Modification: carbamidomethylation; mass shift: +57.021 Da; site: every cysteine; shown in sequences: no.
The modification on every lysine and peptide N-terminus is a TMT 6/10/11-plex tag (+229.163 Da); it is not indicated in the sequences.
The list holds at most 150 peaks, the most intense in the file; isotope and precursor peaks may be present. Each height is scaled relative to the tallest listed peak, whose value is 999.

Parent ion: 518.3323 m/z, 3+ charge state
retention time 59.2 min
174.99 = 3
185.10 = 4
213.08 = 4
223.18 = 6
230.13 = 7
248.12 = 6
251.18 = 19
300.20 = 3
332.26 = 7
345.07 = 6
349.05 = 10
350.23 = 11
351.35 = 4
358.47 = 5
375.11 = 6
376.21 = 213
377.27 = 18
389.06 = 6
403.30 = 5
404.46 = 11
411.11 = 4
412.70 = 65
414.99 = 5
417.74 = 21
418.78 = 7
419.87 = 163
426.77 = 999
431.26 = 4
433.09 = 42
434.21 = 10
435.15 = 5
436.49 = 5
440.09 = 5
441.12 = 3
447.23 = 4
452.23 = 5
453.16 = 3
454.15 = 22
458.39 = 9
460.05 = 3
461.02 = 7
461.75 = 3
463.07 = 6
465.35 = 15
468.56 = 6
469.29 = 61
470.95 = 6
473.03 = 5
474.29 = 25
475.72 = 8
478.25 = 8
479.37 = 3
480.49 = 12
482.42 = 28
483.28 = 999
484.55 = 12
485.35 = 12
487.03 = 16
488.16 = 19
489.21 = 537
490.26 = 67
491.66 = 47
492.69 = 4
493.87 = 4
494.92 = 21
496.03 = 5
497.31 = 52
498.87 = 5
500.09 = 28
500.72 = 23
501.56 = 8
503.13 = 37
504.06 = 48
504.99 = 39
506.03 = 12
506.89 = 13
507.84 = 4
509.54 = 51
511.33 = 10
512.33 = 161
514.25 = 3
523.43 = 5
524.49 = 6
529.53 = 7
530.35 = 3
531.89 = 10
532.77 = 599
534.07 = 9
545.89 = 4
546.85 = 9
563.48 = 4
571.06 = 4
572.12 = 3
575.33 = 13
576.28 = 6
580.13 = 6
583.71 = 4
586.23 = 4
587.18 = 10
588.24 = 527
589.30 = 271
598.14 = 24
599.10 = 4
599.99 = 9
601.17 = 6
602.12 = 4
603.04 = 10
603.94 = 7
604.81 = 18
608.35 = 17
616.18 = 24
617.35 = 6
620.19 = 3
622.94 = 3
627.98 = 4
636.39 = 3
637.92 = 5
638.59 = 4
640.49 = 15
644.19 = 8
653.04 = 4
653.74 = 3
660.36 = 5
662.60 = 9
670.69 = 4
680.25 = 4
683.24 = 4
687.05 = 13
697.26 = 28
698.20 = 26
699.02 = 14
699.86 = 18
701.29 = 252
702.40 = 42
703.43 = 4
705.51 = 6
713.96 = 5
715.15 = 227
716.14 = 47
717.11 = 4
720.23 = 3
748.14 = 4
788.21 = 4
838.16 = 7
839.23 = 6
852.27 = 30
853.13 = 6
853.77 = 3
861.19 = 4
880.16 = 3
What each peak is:
| m/z | ion |
|---|---|
| 426.77 | b6 2+ |
| 483.28 | b7 2+ |
| 532.77 | b8 2+ |
| 489.21 | y2 |
| 588.24 | y3 |
| 701.29 | y4 |
| 715.15 | b5 |
| 376.21 | y1 |
| 419.87 | y5 2+ |
| 512.33 | precursor-H2O 3+ |
| 490.26 | y2 13C |
| 469.29 | y6 2+ |
| 716.14 | b5 13C |
| 702.40 | y4 13C |
| 852.27 | b6 |
| 697.26 | b5-H2O |
| 616.18 | b4 |
| 598.14 | b4-H2O |
| 377.27 | y1 13C |
| 853.13 | b6 13C |
| 617.35 | b4 13C |
| 599.10 | b4-H2O 13C |
Match: DGLTVHLVIK
ID confidence: very high
Chemical formula: C66[13C]8H127N15[15N]2O18
Precursor mass error: -0.2 ppm
Observed mass: 1551.975 Da

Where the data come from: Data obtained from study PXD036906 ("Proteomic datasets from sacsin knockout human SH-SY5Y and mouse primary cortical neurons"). organism=Mus musculus. enzyme=trypsin. Fragmentation by CID. The fragment scans are low resolution (about ±0.5 m/z).